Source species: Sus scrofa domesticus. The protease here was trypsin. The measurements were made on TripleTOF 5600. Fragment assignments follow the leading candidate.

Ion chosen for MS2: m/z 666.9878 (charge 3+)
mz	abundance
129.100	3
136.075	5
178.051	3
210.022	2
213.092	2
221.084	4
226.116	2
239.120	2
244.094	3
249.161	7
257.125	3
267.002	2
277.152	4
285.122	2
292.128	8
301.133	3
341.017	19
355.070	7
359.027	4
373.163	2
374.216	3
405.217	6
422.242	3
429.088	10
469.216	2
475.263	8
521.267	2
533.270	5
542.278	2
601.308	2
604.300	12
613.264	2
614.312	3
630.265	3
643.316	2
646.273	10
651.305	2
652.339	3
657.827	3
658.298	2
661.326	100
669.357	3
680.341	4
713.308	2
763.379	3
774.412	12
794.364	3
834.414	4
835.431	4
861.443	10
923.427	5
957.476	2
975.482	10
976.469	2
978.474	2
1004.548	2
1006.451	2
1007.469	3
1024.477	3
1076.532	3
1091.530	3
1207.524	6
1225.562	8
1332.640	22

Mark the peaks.
y3 +QAR = 374.22, y4 +T = 475.26, y5 +E = 604.30, y6 +G = 661.33, y7 +I = 774.41, y8 +S = 861.44, y9 +N = 975.48, y10 +T = 1076.53, b2 +LY = 277.15, b3 +Q = 405.22, b4 +Q = 533.27, b5 +F = 680.34, b7 +NE = 923.43, b8 +T = 1024.48, b10 +NS = 1225.56, y6-H2O = 643.32, y9-H2O = 957.48, y12-H2O++ = 651.31, b8-H2O = 1006.45, b10-H2O = 1207.52, a2 = 249.16, internal-NE = 244.09, internal-QQ = 257.13, internal-YQ = 292.13, Imm-Y = 136.08

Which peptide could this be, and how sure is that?
LYQQFNETNSIGETQAR
Confidence: 0.99

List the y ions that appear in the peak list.
y3, y4, y5, y6, y7, y8, y9 and y10.